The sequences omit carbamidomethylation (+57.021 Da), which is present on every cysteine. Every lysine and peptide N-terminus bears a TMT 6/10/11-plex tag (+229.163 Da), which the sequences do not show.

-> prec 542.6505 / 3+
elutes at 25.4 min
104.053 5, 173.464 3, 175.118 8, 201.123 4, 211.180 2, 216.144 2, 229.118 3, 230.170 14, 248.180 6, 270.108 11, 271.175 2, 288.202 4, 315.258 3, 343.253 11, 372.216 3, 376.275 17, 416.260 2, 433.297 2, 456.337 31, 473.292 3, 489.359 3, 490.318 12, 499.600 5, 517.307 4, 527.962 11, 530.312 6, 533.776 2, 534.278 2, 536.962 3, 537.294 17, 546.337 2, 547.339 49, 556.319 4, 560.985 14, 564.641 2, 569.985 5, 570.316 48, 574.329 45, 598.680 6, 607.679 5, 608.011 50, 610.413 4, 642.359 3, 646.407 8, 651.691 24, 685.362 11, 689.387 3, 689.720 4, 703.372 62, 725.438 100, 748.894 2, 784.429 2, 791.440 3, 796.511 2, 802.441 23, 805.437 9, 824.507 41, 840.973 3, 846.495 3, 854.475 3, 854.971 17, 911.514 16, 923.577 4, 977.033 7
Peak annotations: 175.118 is y(1)+; 288.202 is y(2)+; 416.260 is y(3)+; 517.307 is y(4)+; 574.329 is y(5)+; 703.372 is y(6)+; 802.441 is y(7)+; 343.253 is b(1)+; 456.337 is b(2)+; 610.413 is b(4)+; 725.438 is b(5)+; 824.507 is b(6)+; 923.577 is b(7)+; 271.175 is y(2)-NH3+; 556.319 is y(5)-H2O+; 685.362 is y(6)-H2O+; 784.429 is y(7)-H2O+; 315.258 is a(1)+; 796.511 is a(6)+; 201.123 is int(VE-CO); 229.118 is int(VE); 270.108 is int(PGD); 230.170 is intact tag
Proposed peptide: ILPGDVVEGTQLR
ID confidence: 0.99
Modified residues: only the fixed ones | Chemical formula: C69[13C]4H125N18[15N]O22 | Cleavages seen: 11 of 12 | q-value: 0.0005 | Source protein: Delta(14)-sterol reductase (CTHT_0022090, G0S405) | Residues: 100-112 | Organism: Chaetomium thermophilum | Observed mass: 1624.930 Da | Order taken from the database: P3-G4

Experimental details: Sample species: Thermochaetoides thermophila. Experimental condition: strain: CGMCC 3.17990; material: mycelium; medium: CCM medium; time: 3 days growth; temperature: 30, 50 and 55 °C mixed in one TMT set; fraction: 2. Digestion enzyme: trypsin. The spectra come from Q Exactive Plus, and fragmentation was by HCD.